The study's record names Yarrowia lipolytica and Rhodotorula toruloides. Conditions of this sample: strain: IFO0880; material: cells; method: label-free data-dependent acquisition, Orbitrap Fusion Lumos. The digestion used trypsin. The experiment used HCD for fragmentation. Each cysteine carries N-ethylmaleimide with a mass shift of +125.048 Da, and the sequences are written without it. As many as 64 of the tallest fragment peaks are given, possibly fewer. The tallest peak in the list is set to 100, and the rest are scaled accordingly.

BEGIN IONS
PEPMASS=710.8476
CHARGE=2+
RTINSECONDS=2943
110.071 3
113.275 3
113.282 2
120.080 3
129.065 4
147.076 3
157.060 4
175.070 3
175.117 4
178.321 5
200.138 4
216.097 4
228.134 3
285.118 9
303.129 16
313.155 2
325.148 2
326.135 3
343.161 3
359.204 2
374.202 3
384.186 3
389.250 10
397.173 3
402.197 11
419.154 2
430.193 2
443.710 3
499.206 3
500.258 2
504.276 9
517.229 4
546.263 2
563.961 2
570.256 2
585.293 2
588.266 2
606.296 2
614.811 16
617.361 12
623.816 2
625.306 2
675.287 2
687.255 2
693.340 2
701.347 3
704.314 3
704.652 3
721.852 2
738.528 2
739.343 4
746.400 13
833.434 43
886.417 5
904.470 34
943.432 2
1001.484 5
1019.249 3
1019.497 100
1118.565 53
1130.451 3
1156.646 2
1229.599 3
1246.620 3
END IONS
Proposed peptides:
- SSQVDASELDTLR	99%
Modified residues: none
Elemental formula: C57H97N17O25
Calculated mass: 1419.6842 Da
Precursor mass error: -2.5 ppm
Bond coverage: 10 of 12
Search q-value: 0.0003
Order taken from the database: T11-L12
Annotation:
ion	m/z
a2	147.076
b2-H2O	157.060
b2	175.070
y1	175.117
int(QV-CO)	200.138
int(SQ)	216.097
int(QV)	228.134
b3-H2O	285.118
b3	303.129
int(QVD)	343.161
a4	374.202
b4-H2O	384.186
y3	389.250
b4	402.197
int(SQVD)	430.193
b5-H2O	499.206
y4	504.276
b5	517.229
b6-H2O	570.256
b6	588.266
y11-H2O++	614.811
y5	617.361
y11++	623.816
b7	675.287
y6	746.400
y7	833.434
y8	904.470
y9-H2O	1001.484
y9	1019.497
y10	1118.565
y11-NH3	1229.599
y11	1246.620